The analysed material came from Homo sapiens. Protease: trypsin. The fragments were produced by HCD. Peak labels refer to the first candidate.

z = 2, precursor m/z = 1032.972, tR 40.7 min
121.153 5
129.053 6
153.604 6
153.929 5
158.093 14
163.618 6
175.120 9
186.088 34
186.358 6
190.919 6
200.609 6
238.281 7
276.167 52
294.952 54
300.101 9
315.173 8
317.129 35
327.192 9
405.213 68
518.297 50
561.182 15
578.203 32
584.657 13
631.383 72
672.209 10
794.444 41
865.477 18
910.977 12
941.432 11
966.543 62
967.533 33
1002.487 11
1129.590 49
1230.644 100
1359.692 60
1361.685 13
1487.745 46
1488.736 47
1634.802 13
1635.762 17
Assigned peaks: 1230.64 y10 | 631.38 y5 | 405.21 y3 | 966.54 y8 | 1359.69 y11 | 276.17 y2 | 518.30 y4 | 1129.59 y9 | 1488.74 y12 M+1 | 1487.75 y12 | 794.44 y6 | 317.13 b3 | 186.09 b2 | 578.20 b5 | 865.48 y7 | 561.18 b5-NH3 | 158.09 a2 | 1634.80 y13 | 175.12 y1 | 300.10 b3-NH3
Best candidate: NAMNM(ox)QETYTAYLIETR, 99%
Modifications: oxidation on M5
Formula: C87H137N23O31S2
Theoretical neutral mass: 2063.9292 Da
Share of listed intensity explained: 77%
Protein: Sorting nexin-4 (SNX4, O95219)
Position in protein: 72-88
Precursor neutral mass: 2063.929 Da
Order not shown by the fragments: N1-A2